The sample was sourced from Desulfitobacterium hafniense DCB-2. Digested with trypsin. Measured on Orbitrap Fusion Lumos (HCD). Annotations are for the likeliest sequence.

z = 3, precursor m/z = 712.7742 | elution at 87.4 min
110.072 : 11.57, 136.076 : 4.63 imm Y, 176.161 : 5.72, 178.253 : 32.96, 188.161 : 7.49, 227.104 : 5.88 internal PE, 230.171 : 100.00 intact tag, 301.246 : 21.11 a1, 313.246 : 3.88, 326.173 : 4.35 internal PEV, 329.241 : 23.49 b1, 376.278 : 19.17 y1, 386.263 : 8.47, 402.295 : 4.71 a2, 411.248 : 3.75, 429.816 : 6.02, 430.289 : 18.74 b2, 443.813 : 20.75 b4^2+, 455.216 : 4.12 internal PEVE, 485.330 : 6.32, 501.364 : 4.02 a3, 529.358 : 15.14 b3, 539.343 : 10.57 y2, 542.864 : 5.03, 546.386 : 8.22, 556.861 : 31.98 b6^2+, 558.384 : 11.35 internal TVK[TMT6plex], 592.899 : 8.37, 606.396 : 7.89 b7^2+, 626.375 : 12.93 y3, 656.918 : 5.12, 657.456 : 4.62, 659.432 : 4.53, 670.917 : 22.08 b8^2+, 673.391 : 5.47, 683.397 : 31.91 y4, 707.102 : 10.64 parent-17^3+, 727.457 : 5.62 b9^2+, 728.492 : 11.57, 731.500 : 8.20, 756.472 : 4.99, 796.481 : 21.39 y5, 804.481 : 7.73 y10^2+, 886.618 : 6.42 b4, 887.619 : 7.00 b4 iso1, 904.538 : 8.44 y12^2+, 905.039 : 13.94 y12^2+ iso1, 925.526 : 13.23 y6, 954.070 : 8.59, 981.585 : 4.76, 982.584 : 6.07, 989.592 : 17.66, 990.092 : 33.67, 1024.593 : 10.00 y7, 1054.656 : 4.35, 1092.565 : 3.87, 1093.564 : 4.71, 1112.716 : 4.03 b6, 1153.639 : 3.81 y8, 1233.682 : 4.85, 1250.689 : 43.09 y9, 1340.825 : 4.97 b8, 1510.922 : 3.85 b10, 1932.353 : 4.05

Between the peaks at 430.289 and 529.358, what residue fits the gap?
That is a gap of 99.069, so it matches valine (V) (residue mass 99.068).

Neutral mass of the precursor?
It comes to 2135.301 Da, via (m/z − 1.00728) × 3.

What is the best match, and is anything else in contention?
[TMT6plex]-VTVK[TMT6plex]PEVELGSYK[TMT6plex] [confident, 99%]

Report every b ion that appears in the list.
b1, b2, b3, b4, b6, b7, b8, b9 and b10.